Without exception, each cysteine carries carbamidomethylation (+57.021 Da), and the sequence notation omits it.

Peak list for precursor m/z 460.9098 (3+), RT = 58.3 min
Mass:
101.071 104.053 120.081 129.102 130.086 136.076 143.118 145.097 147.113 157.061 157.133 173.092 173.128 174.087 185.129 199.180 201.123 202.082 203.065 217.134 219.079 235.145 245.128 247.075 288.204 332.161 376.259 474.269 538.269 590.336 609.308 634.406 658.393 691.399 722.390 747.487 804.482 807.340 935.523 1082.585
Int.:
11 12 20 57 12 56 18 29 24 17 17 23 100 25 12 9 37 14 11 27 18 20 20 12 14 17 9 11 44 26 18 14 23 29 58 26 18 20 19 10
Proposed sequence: NSPFMITDVTKK (99%)
Chemical formula: C61H101N15O19S
Calculated mass: 1379.7119 Da
Intensity explained: 28%
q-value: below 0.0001
Stretches of unproven order: N1-S2, T7-V9, T10-K11
Peak labels: 104.053 = imm. M; 120.081 = imm. F; 129.102 = y1-H2O; 130.086 = y1-NH3; 147.113 = y1; 174.087 = a2; 202.082 = b2; 332.161 = internal SPF; 376.259 = y3; 691.399 = y6; 804.482 = y7; 935.523 = y8; 1082.585 = y9

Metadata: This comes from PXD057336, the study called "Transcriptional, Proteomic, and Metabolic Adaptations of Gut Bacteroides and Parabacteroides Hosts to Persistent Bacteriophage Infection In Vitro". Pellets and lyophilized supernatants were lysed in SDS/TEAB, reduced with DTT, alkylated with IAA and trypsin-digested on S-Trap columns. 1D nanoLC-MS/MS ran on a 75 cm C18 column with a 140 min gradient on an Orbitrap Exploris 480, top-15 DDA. The proteins had been digested by trypsin. Which instrument and fragmentation? Orbitrap Exploris 480 and HCD.